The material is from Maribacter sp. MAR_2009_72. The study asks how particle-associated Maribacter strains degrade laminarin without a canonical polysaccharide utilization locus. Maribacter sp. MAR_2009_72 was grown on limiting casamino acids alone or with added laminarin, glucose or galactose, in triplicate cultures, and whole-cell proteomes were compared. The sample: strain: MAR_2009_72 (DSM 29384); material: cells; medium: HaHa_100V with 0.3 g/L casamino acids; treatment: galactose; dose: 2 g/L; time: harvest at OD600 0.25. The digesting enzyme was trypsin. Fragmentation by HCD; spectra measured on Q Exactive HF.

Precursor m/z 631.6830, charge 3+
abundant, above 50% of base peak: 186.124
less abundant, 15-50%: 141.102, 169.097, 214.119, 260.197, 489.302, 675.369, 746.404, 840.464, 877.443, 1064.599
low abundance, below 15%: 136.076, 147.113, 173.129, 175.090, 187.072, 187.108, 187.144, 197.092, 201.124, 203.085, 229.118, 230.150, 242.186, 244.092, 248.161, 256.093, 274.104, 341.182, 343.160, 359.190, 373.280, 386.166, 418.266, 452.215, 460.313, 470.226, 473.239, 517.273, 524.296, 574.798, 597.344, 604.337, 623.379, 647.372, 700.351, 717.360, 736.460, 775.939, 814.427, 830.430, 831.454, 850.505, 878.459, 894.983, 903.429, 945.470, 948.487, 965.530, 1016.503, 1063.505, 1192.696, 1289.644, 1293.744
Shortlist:
1. NVEGSITKVDNLYSILK	0.99
Elemental formula: C84H141N21O28; Mass error: +0.9 ppm; Share of listed intensity explained: 57%; Bonds covered: 13 of 16; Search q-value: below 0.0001; Stretches of unproven order: N1-V2, G4-I6
Fragment assignments: Imm-Y at 136.076 | y1 at 147.113 | SI-CO internal at 173.129 | a2 at 186.124 | EG internal at 187.072 | y3²⁺ at 187.144 | b2-NH3 at 197.092 | SI internal at 201.124 | b2 at 214.119 | VE internal at 229.118 | TK internal at 230.150 | y2-H2O at 242.186 | EGS-H2O internal at 256.093 | y2 at 260.197 | EGS internal at 274.104 | b3 at 343.160 | GSIT internal at 359.190 | y3 at 373.280 | y4 at 460.313 | y9-NH3²⁺ at 524.296 | y5 at 623.379 | y11²⁺ at 647.372 | b13²⁺ at 717.360 | y6 at 736.460 | y14²⁺ at 775.939 | y15-H2O²⁺ at 831.454 | y15²⁺ at 840.464 | y7 at 850.505 | y8 at 965.530 | y9 at 1064.599 | y10 at 1192.696 | y11 at 1293.744